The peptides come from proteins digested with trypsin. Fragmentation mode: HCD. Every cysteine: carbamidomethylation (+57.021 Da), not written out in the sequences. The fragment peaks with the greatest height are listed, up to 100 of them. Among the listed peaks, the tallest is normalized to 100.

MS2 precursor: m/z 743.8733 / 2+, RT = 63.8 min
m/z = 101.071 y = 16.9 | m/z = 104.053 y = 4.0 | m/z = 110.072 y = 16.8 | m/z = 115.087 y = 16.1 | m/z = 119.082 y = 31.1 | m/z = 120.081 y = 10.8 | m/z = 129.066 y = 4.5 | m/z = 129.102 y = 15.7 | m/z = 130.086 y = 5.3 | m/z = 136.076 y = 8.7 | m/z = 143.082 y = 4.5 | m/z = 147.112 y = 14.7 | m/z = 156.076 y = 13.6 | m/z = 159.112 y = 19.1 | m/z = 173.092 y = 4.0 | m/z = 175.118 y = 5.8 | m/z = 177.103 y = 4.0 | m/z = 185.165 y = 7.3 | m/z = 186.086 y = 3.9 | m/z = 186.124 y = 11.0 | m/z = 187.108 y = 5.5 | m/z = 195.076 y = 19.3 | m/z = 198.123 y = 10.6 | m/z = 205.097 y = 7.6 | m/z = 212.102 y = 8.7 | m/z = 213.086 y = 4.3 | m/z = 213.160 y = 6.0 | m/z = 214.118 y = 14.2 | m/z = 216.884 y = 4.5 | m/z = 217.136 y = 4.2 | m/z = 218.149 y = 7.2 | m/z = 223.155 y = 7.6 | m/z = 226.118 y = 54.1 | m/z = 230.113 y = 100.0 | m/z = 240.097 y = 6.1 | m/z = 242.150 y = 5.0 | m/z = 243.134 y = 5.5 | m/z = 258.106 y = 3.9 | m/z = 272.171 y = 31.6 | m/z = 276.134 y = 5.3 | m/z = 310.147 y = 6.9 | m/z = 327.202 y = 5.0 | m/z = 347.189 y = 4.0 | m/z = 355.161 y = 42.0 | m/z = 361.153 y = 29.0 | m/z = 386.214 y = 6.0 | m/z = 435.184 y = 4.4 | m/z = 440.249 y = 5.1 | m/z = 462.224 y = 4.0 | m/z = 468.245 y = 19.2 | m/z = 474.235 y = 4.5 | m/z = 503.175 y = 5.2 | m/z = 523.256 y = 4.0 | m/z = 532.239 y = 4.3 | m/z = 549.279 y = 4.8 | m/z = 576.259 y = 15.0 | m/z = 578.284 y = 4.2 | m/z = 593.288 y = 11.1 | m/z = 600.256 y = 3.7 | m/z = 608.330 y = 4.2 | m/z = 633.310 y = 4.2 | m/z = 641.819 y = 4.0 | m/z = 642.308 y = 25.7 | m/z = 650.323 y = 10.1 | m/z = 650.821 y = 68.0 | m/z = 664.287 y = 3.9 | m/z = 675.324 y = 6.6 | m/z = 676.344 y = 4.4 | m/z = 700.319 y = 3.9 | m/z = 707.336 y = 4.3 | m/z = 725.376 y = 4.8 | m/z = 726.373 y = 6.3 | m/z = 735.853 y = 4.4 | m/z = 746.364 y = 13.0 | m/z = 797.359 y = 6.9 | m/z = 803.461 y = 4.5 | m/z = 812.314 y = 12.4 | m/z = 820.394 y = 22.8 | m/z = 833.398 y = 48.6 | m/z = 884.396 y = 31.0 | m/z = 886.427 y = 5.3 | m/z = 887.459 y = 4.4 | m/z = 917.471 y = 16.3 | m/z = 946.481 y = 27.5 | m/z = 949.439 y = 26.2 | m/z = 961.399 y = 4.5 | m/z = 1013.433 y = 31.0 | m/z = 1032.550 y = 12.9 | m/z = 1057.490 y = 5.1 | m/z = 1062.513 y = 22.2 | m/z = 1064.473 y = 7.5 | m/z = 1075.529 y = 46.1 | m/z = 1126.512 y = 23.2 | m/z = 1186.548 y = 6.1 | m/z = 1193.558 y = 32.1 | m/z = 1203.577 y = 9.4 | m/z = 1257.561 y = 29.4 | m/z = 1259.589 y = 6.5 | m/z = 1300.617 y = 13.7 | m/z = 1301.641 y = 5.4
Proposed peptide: SVPQEISAVNDEAK, secure, 99%
PTMs: none
Matched intensity: 34%
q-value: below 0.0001
Order not fixed by the main ion series: S1-V2
Peaks accounted for:
y1 +K	147.112
y2 +A	218.149
y3 +E	347.189
y4 +D	462.224
y5 +N	576.259
y6 +V	675.324
y7 +A	746.364
y8 +S	833.398
y9 +I	946.481
y10 +E	1075.529
y11 +Q	1203.577
y12 +P	1300.617
y12^2	650.821
b2 +SV	187.108
y1-H2O	129.102
y1-NH3	130.086
y11-NH3	1186.548
y11-H2O^2	593.288
y12-H2O^2	641.819
y12-NH3^2	642.308
b5-H2O	523.256
a2	159.112
internal PQE	355.161
internal PQEI	468.245
Q immonium	101.071